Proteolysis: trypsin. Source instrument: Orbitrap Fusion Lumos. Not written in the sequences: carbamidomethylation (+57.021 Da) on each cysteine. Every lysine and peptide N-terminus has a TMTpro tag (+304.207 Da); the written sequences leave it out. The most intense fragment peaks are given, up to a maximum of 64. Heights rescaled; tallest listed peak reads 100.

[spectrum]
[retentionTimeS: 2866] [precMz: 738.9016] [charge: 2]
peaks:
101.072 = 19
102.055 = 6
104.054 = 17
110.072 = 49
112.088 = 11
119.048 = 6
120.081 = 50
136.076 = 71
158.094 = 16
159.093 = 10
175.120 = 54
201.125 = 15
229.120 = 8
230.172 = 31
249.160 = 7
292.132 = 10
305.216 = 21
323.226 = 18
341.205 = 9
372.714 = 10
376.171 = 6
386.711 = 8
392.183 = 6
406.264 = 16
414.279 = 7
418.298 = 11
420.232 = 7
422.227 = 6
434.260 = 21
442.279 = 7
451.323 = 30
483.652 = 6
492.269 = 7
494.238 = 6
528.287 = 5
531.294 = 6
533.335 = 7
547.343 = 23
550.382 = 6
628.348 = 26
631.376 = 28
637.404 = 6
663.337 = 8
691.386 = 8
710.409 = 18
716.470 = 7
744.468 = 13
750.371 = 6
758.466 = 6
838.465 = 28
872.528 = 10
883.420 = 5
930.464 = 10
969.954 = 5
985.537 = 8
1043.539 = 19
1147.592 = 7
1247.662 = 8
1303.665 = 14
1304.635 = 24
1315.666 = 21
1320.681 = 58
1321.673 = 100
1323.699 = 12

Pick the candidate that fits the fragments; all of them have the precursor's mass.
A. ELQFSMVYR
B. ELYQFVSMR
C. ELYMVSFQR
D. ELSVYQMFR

Candidate B: ELYQFVSMR. Matched b and y ion counts: 5 for A, 8 for B, 6 for C and 5 for D.

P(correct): 99%
Peak labels: imm. Q = 101.072 | imm. E = 102.055 | imm. M = 104.054 | imm. R-NH3 = 112.088 | imm. F = 120.081 | imm. Y = 136.076 | y1-NH3 = 158.094 | y1 = 175.120 | whole tag = 305.216 | y3-NH3 = 376.171 | a1 = 406.264 | b1 = 434.260 | b2 = 547.343 | b3 = 710.409 | y6-NH3 = 750.371 | b4 = 838.465 | y7 = 930.464 | b5 = 985.537 | y8 = 1043.539